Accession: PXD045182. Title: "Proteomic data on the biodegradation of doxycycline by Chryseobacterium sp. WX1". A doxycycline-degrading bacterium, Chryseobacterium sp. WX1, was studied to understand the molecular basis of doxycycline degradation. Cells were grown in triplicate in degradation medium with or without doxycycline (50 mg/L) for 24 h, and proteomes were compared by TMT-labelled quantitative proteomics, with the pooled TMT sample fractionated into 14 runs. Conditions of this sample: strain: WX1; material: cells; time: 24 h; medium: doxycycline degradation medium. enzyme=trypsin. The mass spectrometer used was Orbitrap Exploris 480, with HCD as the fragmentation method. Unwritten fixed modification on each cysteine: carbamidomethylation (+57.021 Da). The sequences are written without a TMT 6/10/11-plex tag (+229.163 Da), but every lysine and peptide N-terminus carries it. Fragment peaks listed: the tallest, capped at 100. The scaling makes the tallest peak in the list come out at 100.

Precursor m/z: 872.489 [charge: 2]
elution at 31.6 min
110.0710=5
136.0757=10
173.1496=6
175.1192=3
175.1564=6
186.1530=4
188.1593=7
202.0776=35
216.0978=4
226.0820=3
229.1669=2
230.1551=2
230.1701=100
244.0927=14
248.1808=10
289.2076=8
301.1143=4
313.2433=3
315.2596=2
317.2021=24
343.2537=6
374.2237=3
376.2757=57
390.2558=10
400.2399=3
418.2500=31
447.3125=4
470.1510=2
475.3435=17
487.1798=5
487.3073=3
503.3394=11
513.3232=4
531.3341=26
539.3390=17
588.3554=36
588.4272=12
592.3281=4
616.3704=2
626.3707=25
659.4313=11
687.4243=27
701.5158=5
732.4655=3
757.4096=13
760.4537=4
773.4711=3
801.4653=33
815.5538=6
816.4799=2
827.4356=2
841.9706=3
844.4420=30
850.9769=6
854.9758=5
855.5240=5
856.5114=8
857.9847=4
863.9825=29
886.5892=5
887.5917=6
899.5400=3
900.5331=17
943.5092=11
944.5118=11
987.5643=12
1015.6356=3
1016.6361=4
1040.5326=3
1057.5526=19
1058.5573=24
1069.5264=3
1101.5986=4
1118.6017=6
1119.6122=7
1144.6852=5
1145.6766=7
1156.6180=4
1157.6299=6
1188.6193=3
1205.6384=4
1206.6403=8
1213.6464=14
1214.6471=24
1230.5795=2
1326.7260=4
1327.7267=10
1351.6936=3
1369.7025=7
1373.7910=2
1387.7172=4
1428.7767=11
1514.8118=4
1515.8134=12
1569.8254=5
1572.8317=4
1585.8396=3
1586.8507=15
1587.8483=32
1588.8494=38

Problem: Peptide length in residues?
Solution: Number of residues: 12.

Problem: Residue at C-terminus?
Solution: Lysine (K)

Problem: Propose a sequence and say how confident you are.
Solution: STLGVNVSMSYK (99%)

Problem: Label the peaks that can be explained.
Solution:
imm(Y)	136.0757
tag ion	230.1701
a1	289.2076
b1	317.2021
y1	376.2757
a2	390.2558
b2-H2O	400.2399
b2	418.2500
a3	503.3394
b3-H2O	513.3232
b3	531.3341
y2	539.3390
b4	588.3554
y3	626.3707
a5	659.4313
b5	687.4243
y4	757.4096
a6	773.4711
b6	801.4653
y5	844.4420
parent-NH3^2	863.9825
b7	900.5331
y6	943.5092
y6 13C	944.5118
b8	987.5643
y7-NH3	1040.5326
y7	1057.5526
y7 13C	1058.5573
b9	1118.6017
b9 13C	1119.6122
y8	1156.6180
b10-NH3	1188.6193
b10	1205.6384
y9	1213.6464
y10	1326.7260